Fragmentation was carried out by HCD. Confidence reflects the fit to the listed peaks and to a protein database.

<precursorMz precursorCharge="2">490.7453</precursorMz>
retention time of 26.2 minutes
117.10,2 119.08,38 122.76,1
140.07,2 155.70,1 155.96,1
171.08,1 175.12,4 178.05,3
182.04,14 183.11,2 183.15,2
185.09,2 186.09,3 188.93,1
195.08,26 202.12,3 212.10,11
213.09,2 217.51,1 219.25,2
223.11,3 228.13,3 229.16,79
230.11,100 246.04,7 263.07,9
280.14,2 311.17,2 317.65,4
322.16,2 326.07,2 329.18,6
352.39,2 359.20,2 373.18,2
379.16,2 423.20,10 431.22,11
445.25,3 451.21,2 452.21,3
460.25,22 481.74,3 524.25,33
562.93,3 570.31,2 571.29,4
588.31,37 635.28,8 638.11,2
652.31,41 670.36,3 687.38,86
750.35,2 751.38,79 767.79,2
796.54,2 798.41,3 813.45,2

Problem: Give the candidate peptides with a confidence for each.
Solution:
  TQVQTTM(ox)R | 0.99

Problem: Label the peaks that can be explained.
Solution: 175.12 y1, 202.12 a2, 212.10 b2-18, 213.09 b2-17, 228.13 internal QV, 230.11 b2, 311.17 b3-18, 317.65 y5-18(2+), 322.16 y2, 329.18 b3, 359.20 y3-64, 423.20 y3, 431.22 y7-18(2+), 460.25 y4-64, 481.74 prec-18(2+), 524.25 y4, 588.31 y5-64, 635.28 y5-17, 652.31 y5, 687.38 y6-64, 751.38 y6

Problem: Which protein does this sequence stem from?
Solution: Dynactin subunit 2 (DCTN2, Q13561), residues 372 to 379.

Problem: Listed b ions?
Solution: b2 and b3.